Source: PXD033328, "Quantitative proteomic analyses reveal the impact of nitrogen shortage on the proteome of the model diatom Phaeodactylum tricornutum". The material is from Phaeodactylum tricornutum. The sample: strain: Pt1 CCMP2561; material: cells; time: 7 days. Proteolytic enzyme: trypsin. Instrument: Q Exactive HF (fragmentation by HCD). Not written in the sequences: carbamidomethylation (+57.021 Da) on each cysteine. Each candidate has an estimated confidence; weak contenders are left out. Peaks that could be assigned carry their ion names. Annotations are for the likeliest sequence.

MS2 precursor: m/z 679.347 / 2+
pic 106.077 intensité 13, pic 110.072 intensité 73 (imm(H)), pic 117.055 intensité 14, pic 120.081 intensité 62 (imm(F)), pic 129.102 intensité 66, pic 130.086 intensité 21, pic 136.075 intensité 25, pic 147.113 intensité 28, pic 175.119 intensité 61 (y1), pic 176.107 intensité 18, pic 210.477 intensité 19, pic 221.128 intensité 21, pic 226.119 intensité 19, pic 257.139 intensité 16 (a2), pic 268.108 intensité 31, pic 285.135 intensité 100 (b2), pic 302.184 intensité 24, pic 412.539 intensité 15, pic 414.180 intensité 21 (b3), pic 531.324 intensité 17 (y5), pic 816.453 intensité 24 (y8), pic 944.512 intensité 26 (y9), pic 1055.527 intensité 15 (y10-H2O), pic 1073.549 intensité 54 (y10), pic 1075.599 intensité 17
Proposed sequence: FHEQGLDATLAR
Probability correct: 0.90
Mods: none | Molecular formula: C59H92N18O19 | Calculated mass: 1356.6786 Da | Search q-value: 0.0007 | Species: Phaeodactylum tricornutum | Observed mass: 1356.679 Da | Residues whose order the peaks leave open: F1-H2, G5-D7, A8-A11